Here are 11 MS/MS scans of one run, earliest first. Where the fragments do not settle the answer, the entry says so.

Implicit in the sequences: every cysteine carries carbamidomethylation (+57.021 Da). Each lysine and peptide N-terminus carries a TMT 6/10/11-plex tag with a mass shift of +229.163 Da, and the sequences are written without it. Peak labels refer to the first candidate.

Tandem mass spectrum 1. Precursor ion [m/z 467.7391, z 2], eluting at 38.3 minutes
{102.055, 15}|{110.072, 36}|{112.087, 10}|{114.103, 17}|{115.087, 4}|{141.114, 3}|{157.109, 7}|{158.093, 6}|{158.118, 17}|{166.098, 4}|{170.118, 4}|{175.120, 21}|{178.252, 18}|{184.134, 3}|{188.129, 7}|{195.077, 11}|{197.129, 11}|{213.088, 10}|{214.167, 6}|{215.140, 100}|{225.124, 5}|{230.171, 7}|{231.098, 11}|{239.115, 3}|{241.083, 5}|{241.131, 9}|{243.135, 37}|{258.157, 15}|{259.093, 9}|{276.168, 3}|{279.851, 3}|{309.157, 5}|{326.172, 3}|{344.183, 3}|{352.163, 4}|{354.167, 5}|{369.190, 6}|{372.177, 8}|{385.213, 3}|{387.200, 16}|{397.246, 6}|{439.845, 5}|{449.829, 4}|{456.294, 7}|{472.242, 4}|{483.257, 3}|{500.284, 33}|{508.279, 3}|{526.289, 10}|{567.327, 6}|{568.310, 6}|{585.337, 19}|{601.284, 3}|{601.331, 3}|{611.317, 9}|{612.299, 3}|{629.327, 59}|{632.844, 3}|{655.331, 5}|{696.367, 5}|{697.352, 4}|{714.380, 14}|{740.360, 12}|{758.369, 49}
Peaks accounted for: none
Matches: not identified

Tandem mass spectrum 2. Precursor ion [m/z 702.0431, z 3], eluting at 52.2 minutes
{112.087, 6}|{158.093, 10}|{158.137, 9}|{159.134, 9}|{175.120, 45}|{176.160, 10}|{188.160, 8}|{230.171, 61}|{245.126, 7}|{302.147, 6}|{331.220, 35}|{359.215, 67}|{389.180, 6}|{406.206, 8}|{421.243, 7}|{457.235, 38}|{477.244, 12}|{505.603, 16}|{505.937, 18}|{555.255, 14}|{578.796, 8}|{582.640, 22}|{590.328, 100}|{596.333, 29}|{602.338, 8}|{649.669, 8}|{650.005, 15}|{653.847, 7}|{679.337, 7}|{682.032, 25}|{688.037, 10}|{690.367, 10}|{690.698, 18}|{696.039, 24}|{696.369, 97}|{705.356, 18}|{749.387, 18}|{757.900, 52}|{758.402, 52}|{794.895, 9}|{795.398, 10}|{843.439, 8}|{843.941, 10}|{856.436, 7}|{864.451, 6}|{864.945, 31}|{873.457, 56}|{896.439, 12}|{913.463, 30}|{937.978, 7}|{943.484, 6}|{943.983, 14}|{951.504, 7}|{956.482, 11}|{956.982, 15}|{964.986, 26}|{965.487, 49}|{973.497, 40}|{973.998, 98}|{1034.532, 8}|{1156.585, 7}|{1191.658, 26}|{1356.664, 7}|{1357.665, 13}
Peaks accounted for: 590.33 = y6 | 696.37 = precursor-NH3(3+) | 359.22 = b1 | 230.17 = cleaved tag | 873.46 = y14(2+) | 758.40 = b9(2+) M+1 | 757.90 = b9(2+) | 175.12 = y1 | 457.24 = b6(2+) | 331.22 = a1 | 864.95 = y14-NH3(2+) | 913.46 = b6 | 596.33 = y9(2+) | 1191.66 = y9 | 696.04 = precursor-H2O(3+) | 582.64 = y14(3+) | 749.39 = b9-NH3(2+) | 705.36 = y7 | 555.26 = internal PGRED | 477.24 = y5 | 896.44 = b6-NH3 | 158.09 = y1-NH3 | 406.21 = y4 | 602.34 = internal EDK | 653.85 = y10(2+) | 245.13 = y2-NH3 | 389.18 = y4-NH3 | 112.09 = R-NH3 immonium | 302.15 = y3-NH3 | 864.45 = y14-H2O(2+)
Matches: {"EPGREDKEDIASGSR": "99%"}
Modified residues: only the fixed ones; Source protein: Dihydroorotase (pyrC, B8FT12); Protein's organism: Desulfitobacterium hafniense

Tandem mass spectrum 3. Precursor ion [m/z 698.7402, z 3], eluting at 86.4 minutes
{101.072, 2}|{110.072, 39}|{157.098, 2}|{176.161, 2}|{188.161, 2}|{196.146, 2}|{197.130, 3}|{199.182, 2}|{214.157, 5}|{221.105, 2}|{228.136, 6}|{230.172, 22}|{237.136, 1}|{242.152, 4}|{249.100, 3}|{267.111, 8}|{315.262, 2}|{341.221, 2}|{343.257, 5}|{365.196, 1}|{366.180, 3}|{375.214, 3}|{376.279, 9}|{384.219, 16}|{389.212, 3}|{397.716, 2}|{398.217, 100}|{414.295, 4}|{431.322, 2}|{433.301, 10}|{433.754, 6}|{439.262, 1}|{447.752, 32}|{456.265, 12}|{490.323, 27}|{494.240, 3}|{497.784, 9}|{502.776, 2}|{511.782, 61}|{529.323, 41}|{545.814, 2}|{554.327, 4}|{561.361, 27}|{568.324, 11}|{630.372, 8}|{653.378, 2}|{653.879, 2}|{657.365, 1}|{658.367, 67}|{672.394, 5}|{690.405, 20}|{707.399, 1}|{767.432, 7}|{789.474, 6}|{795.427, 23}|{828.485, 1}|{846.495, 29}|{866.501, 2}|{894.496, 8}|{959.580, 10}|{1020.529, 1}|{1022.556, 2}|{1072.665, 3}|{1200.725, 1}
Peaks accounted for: none
Matches: no confident match

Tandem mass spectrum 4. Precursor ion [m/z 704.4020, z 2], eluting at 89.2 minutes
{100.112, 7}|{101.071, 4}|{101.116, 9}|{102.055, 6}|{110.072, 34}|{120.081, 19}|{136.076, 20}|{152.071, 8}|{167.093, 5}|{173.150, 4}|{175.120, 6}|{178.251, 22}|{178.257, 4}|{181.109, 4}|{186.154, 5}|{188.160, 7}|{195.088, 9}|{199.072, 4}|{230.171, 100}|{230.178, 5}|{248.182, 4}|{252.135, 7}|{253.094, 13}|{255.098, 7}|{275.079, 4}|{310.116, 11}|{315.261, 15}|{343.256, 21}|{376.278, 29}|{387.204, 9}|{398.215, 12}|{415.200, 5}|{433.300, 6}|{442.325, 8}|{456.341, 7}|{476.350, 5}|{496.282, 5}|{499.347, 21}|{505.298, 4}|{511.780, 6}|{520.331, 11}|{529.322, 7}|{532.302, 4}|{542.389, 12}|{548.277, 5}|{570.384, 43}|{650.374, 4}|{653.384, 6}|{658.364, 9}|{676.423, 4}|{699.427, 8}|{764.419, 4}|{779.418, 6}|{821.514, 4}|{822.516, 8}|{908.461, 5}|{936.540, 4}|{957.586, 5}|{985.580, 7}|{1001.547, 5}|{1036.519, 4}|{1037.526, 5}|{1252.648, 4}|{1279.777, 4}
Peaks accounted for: 230.17 = cleaved tag | 570.38 = b3 | 376.28 = y1 | 343.26 = b1 | 315.26 = a1 | 542.39 = a3 | 442.33 = b2 | 699.43 = b4 | 102.06 = E immonium | 1001.55 = y7-CH4SO | 101.07 = Q immonium
Matches: {"IVQEAM[Oxidation]DK": "55%"}

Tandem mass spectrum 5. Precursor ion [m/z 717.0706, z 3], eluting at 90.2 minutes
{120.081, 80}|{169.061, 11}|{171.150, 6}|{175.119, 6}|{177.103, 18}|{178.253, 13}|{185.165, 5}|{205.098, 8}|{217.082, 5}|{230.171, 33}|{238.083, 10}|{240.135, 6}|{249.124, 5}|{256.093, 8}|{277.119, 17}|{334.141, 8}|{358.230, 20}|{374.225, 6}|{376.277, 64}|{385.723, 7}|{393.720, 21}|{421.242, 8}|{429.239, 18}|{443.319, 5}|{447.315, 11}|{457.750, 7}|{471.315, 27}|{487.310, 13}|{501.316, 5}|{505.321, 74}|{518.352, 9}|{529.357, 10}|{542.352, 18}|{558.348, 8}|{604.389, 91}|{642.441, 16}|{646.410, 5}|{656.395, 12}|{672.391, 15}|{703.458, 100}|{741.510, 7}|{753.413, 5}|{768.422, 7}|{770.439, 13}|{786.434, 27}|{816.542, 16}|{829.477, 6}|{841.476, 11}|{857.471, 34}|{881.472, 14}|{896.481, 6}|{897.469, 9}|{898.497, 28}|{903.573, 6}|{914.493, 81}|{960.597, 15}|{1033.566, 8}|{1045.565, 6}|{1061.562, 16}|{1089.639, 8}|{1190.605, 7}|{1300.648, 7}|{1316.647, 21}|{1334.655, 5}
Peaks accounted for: 376.28 = y1 | 230.17 = cleaved tag | 642.44 = b4 | 447.32 = y2 | 529.36 = b3 | 518.35 = y3 | 741.51 = b5 | 1334.66 = y11-NH3 | 646.41 = y4
Matches: {"SLVLVGSAAAEM[Oxidation]EQAAK": "85%"}
Modified residues: oxidation on M12; Source protein: UDP-N-acetylmuramoylalanine--D-glutamate ligase (murD, B8FT58); Protein's organism: Desulfitobacterium hafniense

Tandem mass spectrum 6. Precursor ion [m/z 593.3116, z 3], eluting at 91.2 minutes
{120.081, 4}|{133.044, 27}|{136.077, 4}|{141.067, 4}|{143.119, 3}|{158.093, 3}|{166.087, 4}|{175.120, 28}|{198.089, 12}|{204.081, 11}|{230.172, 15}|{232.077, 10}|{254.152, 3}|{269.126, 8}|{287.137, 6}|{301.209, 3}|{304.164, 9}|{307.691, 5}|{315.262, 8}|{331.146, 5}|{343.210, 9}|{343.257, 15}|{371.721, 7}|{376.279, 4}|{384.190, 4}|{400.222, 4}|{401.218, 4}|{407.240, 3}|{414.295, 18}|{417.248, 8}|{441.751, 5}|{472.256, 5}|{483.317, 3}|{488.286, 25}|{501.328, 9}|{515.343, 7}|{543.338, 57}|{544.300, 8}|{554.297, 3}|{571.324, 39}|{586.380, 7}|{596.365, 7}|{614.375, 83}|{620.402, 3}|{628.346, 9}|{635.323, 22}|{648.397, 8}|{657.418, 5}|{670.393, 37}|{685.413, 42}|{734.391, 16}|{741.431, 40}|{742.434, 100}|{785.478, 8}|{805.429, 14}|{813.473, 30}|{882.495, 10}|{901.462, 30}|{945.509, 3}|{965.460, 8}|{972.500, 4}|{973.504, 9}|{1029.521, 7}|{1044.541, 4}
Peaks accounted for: 742.43 = b6 | 614.38 = b4 | 543.34 = b3 | 685.41 = b5 | 741.43 = y7-CH4SO | 571.32 = y5-CH4SO | 670.39 = y6-CH4SO | 813.47 = b7 | 901.46 = y8-CH4SO | 175.12 = y1 | 133.04 = C(cam) immonium | 488.29 = y4 | 635.32 = y5 | 414.30 = b2 | 734.39 = y6 | 230.17 = cleaved tag | 343.26 = b1 | 805.43 = y7 | 204.08 = internal AC-CO | 232.08 = internal AC | 973.50 = b8 | 304.16 = y2 | 417.25 = y3 | 315.26 = a1 | 965.46 = y8 | 785.48 = a7 | 586.38 = a4 | 596.37 = b4-H2O | 515.34 = a3 | 1029.52 = y10-CH4SO | 287.14 = y2-NH3 | 331.15 = internal CAV | 657.42 = a5 | 1044.54 = b9 | 972.50 = y9-CH4SO | 400.22 = y3-NH3 | 945.51 = a8 | 158.09 = y1-NH3
Matches: {"IAEAAGACAVM[Oxidation]ALER": "99%"}
Modified residues: oxidation on M11; Source protein: Pyridoxal 5'-phosphate synthase subunit PdxS (pdxS, B8FZR3); Protein's organism: Desulfitobacterium hafniense

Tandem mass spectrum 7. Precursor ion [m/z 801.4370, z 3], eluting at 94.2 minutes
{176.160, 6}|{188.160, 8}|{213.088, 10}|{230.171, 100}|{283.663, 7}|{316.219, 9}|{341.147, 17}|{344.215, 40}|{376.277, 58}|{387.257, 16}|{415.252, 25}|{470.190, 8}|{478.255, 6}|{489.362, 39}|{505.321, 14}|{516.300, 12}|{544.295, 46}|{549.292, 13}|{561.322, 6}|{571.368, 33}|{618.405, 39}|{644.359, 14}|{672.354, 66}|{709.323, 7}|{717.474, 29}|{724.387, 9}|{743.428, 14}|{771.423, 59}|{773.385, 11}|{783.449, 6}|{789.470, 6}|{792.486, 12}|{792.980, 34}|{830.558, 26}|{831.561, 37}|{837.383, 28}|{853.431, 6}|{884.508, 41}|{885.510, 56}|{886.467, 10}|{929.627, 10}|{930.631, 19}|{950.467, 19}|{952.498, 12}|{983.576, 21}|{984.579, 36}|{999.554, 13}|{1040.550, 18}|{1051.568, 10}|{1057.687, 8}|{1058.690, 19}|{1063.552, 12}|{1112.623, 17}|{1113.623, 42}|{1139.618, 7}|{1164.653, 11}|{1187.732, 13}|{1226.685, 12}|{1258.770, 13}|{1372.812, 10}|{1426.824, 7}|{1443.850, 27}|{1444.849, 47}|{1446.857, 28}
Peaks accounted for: 230.17 = cleaved tag | 376.28 = y1 | 618.41 = y3 | 837.38 = b5 | 950.47 = b6 | 505.32 = y2 | 549.29 = b3 | 999.55 = b7-CH4SO | 1063.55 = b7 | 773.39 = b5-CH4SO | 886.47 = b6-CH4SO | 709.32 = b4 | 478.26 = b2 | 789.47 = y5
Matches: {"TM[Oxidation]ACQLLLPDQPGNLEK": "90%"}
Modified residues: oxidation on M2; Source protein: threonine ammonia-lyase (Dhaf_1079, B8FZR5); Protein's organism: Desulfitobacterium hafniense
Probable co-eluting peptide: NAEQVIVELK, charge 2, m/z 800.99; its peaks: 415.25 = b2 | 489.36 = y2 | 544.30 = b3 | 672.35 = b4 | 717.47 = y4 | 771.42 = b5 | 830.56 = y5 | 884.51 = b6 | 929.63 = y6 | 983.58 = b7 | 1057.69 = y7 | 1112.62 = b8

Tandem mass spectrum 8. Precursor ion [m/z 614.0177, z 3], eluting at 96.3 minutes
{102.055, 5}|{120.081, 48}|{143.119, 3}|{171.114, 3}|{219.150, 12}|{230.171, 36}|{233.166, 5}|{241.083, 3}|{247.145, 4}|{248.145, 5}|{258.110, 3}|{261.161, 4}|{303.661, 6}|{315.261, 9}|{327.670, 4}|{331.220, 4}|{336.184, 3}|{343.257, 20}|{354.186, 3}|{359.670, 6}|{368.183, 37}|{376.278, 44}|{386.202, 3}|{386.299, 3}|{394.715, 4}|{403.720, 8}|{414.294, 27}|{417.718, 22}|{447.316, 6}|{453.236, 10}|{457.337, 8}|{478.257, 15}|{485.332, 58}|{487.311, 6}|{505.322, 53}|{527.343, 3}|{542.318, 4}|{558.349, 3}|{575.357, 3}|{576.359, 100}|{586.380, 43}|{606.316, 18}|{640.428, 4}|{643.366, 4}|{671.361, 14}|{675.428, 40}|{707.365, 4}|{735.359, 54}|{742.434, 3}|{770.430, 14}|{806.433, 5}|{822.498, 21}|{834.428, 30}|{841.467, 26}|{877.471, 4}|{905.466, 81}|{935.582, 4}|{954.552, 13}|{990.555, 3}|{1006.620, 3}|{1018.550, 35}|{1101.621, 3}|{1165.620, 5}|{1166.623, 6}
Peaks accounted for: 576.36 = y3 | 905.47 = b6 | 735.36 = b4 | 505.32 = y2 | 120.08 = F immonium | 376.28 = y1 | 675.43 = y4 | 230.17 = cleaved tag | 1018.55 = b7 | 834.43 = b5 | 841.47 = b6-CH4SO | 822.50 = y5 | 606.32 = b3 | 478.26 = b2 | 671.36 = b4-CH4SO | 770.43 = b5-CH4SO | 954.55 = b7-CH4SO | 219.15 = internal FV-CO | 487.31 = y2-H2O | 1166.62 = b8 M+1 | 1165.62 = b8 | 102.06 = E immonium | 806.43 = a5 | 233.17 = internal LF-CO | 877.47 = a6 | 331.22 = b1 | 247.15 = internal FV | 261.16 = internal LF | 707.37 = a4 | 542.32 = b3-CH4SO | 935.58 = y6 | 171.11 = internal VA | 990.56 = a7 | 558.35 = y3-H2O | 258.11 = internal QE | 1101.62 = b8-CH4SO | 143.12 = internal VA-CO | 1006.62 = y7
Matches: {"TM[Oxidation]QEVALFVAEK": "99%"}
Modified residues: oxidation on M2; Source protein: Transcriptional regulator, AsnC family (Dhaf_2404, B8FTJ8); Protein's organism: Desulfitobacterium hafniense

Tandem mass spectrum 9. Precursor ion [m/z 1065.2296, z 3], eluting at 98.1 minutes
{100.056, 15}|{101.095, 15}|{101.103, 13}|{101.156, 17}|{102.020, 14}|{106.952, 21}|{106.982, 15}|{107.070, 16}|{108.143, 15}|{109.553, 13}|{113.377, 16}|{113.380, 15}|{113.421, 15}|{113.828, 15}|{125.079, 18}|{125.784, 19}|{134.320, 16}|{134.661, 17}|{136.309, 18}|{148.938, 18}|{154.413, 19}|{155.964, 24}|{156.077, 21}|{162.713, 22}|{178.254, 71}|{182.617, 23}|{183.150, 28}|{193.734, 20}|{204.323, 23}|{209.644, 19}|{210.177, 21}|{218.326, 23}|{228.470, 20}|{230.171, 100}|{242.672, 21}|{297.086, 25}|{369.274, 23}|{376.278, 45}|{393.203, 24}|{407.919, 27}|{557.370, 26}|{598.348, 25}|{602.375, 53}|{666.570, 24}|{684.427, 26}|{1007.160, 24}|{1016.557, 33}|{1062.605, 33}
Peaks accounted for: none
Matches: unknown

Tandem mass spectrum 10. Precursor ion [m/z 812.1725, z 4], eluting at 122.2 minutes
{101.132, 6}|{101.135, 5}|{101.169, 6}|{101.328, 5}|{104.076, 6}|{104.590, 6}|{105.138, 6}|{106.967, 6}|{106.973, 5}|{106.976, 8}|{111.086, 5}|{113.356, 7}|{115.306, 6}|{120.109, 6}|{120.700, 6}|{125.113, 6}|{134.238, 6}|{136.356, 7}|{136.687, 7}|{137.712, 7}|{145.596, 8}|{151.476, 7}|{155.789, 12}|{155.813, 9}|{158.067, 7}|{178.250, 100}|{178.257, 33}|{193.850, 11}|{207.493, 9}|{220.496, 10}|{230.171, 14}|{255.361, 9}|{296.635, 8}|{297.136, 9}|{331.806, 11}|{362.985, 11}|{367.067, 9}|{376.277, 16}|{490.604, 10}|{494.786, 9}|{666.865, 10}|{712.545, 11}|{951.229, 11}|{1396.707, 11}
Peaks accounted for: none
Matches: no reliable match

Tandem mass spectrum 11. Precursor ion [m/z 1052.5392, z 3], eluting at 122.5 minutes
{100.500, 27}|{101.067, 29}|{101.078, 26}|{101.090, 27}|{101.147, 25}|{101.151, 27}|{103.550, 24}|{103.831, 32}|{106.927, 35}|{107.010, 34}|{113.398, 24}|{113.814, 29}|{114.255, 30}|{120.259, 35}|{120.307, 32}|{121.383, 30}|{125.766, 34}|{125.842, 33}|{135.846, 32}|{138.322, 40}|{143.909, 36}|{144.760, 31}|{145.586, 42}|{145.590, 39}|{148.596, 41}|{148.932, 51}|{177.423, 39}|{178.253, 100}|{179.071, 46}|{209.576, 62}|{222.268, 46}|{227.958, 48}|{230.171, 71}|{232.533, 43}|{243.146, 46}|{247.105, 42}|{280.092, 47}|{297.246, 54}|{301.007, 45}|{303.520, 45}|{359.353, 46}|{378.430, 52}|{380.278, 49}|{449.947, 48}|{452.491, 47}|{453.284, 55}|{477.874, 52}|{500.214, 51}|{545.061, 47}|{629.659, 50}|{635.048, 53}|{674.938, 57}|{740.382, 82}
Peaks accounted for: none
Matches: unassigned

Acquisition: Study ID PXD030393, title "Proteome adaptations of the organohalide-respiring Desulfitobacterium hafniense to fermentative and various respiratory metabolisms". Sample from Desulfitobacterium hafniense DCB-2. The sample: strain: DCB-2; material: cells; extract: OFF-Gel peptide fraction; fraction: 02. Protease used: trypsin. Acquisition: HCD on Orbitrap Fusion Lumos.